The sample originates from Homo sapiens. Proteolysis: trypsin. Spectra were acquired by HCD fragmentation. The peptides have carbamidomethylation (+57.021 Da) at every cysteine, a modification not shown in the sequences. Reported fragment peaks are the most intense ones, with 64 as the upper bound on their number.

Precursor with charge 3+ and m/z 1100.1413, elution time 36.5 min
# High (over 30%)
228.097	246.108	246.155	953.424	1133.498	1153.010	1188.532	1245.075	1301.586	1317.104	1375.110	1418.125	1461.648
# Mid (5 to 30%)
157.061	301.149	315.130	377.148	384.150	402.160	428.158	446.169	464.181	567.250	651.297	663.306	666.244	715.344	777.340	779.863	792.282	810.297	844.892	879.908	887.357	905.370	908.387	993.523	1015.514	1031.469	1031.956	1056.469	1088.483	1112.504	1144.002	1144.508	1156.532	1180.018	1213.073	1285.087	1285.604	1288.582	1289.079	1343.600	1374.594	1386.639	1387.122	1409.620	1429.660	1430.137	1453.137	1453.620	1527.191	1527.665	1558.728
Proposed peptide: SSAMSSDGSLAENGVM[+15.9949]AEEKPAPQMNGSTGDAR (0.99)
Molecular formula: C129H212N40O55S3 | Monoisotopic mass: 3297.4184 Da | Precursor mass error: -4.9 ppm
Explained peaks: {"b3+": 246.11, "y2+": 246.16, "b3-H2O+": 228.10, "y13+": 1301.59, "y23++": 1188.53, "y29++": 1461.65, "y22++": 1153.01, "y11+": 1133.50, "y26++": 1317.10, "y28++": 1418.13, "y24++": 1245.08, "y18++": 953.42, "y21++": 1088.48, "y20++": 1031.47, "y14+": 1429.66, "y25++ isotope": 1289.08, "y11++": 567.25, "b2-H2O+": 157.06, "y23-CH4SO++": 1156.53, "y27++": 1374.59, "y17++": 879.91, "b5+": 464.18, "b4+": 377.15, "y29-NH3++": 1453.14, "y22-NH3++": 1144.51, "y25++": 1288.58, "y14++": 715.34, "internal AEN": 315.13, "y7+": 663.31, "b9-H2O+": 792.28, "y9+": 908.39, "y8+": 777.34, "y23-NH3++": 1180.02, "b5-H2O+": 446.17, "y28-NH3++": 1409.62, "b10-H2O+": 905.37, "y22-H2O++": 1144.00, "b9+": 810.30, "y15++": 779.86, "b7+": 666.24, "y15+": 1558.73, "y13++": 651.30, "y24-CH4SO++": 1213.07}